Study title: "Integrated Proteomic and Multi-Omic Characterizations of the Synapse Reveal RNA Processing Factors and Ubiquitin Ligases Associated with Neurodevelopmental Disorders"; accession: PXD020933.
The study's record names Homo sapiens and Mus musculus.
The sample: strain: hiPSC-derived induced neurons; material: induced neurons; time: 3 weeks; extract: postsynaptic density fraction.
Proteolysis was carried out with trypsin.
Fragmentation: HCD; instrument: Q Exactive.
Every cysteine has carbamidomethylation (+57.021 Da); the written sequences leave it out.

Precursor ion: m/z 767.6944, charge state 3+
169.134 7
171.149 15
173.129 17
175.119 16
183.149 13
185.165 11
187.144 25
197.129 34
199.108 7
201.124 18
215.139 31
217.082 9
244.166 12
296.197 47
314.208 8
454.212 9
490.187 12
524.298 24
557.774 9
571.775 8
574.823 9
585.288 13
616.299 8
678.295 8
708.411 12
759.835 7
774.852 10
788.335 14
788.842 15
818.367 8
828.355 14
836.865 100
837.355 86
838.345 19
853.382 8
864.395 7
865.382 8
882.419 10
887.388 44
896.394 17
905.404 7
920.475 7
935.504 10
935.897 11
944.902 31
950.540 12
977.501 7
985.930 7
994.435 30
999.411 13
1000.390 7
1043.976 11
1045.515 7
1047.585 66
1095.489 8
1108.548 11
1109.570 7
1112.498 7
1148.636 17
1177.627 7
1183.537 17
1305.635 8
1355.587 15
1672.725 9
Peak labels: y3 at 454.212, y7 at 999.411, y8 at 1112.498, y9 at 1183.537, y11 at 1355.587, y11²⁺ at 678.295, y13²⁺ at 788.335, y14 at 1672.725, y14²⁺ at 836.865, y15²⁺ at 887.388, y16²⁺ at 944.902, y17²⁺ at 994.435, y18²⁺ at 1043.976, b2 at 215.139, b3 at 314.208, y14-NH3²⁺ at 828.355, y16-H2O²⁺ at 935.897, y17-NH3²⁺ at 985.930, b2-H2O at 197.129, b3-H2O at 296.197, a2 at 187.144, internal-TV-CO at 173.129, internal-TP at 199.108, internal-TV at 201.124, internal-DT at 217.082, y13²⁺+i at 788.842
Likeliest peptide: LTVVDTPGYGDAINCRDCFK - 0.99
Theoretical neutral mass: 2300.0566 Da
Mass error: +2.1 ppm
Share of listed intensity explained: 51%
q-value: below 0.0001
Observed mass: 2300.061 Da
Stretches of unproven order: L1-T2, G8-Y9, G10-D11, N14-D17, C18-K20